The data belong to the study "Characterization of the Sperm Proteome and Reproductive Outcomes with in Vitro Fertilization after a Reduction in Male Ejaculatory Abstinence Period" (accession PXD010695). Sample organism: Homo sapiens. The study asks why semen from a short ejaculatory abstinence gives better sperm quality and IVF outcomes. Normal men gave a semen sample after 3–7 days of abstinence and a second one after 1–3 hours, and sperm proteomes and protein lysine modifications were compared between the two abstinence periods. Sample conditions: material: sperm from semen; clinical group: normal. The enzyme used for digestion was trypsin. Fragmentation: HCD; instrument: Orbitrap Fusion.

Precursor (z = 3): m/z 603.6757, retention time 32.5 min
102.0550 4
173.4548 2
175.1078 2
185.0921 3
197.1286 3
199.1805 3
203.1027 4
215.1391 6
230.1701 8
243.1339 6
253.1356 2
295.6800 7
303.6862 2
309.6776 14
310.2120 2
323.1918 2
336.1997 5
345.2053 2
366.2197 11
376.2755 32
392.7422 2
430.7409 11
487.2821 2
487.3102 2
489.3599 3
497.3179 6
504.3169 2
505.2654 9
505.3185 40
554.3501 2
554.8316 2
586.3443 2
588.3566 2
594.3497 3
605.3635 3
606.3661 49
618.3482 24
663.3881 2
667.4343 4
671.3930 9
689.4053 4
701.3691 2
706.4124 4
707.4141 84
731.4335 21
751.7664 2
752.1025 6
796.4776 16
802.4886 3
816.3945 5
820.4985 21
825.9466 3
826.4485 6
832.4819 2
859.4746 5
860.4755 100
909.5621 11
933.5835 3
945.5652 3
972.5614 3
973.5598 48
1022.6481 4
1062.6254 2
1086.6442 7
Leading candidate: unassigned
Precursor neutral mass: 1808.005 Da